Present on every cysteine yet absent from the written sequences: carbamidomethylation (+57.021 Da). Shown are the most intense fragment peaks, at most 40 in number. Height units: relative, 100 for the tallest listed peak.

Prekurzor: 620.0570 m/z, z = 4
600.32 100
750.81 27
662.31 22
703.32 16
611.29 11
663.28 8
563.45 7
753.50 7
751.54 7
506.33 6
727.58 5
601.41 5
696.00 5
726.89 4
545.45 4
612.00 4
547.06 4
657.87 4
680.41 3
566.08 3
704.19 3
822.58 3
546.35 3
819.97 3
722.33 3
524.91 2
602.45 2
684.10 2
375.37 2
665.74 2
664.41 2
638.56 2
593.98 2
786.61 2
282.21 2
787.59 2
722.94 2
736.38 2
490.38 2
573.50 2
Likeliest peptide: EVAAGHDPEKELLEHGFQDLSR
Probability: 0.99
Alternatives: none found
PTMs: none
Elemental formula: C107H165N31O37
Share of listed intensity explained: 64%
Observed mass: 2476.199 Da
Order not fixed by the main ion series: E1-A4, G5-D7, P8-K10, L12-H15, G16-D19, L20-R22
Peak identities:
600.32 100 y15^3+
750.81 27 b14-H2O^2+ or y20^3+
662.31 22 b7-H2O
703.32 16 y18^3+
611.29 11 ?
663.28 8 b7-H2O isotope
563.45 7 ?
753.50 7 ?
751.54 7 ?
506.33 6 ?
727.58 5 ?
601.41 5 ?
696.00 5 ?
726.89 4 ?
545.45 4 ?
612.00 4 ?
547.06 4 ?
657.87 4 y11^2+
680.41 3 b7
566.08 3 ?
704.19 3 ?
822.58 3 y7
546.35 3 ?
819.97 3 ?
722.33 3 y12^2+
524.91 2 ?
602.45 2 ?
684.10 2 ?
375.37 2 y3
665.74 2 ?
664.41 2 ?
638.56 2 ?
593.98 2 ?
786.61 2 ?
282.21 2 ?
787.59 2 ?
722.94 2 ?
736.38 2 ?
490.38 2 ?
573.50 2 ?

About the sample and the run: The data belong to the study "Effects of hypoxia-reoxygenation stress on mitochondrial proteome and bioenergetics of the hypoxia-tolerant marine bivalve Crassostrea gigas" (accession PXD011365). The origin of the sample is Magallana gigas. Conditions of this sample: material: gill mitochondria; extract: phosphoprotein-enriched mitochondrial proteins. Protease for the digest: trypsin. Fragments were measured at unit resolution, so match them within 0.5 m/z.